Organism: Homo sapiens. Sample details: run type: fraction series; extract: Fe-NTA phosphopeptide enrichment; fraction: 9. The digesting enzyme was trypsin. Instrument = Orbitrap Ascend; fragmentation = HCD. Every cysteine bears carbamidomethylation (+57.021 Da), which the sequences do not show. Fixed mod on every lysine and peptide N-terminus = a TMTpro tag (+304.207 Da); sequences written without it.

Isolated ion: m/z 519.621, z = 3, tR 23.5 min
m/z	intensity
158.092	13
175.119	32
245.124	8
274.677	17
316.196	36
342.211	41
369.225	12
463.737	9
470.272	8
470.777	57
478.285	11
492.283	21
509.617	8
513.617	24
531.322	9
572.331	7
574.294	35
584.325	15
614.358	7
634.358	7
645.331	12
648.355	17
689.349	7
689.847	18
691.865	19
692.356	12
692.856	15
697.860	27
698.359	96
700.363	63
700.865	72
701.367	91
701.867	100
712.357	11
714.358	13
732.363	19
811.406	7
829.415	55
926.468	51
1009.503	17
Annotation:
158.092: y1-NH3
175.119: y1
245.124: y2-NH3
274.677: b2++
316.196: b3++
463.737: y9++
492.283: b7++
513.617: precursor-H2O+++
531.322: b2-NH3
574.294: y5
584.325: b9++
614.358: b3-NH3
645.331: y6
648.355: b10++
691.865: b11++
714.358: y7-H2O
732.363: y7
811.406: y8-H2O
829.415: y8
926.468: y9
1009.503: y10
Sequences that fit:
  SRT(-18.01)PPSAPSQSR: probable
Chemical formula: C59[13C]7H110N20[15N]2O21; Theoretical neutral mass: 1555.8391 Da; Explained intensity: 40%; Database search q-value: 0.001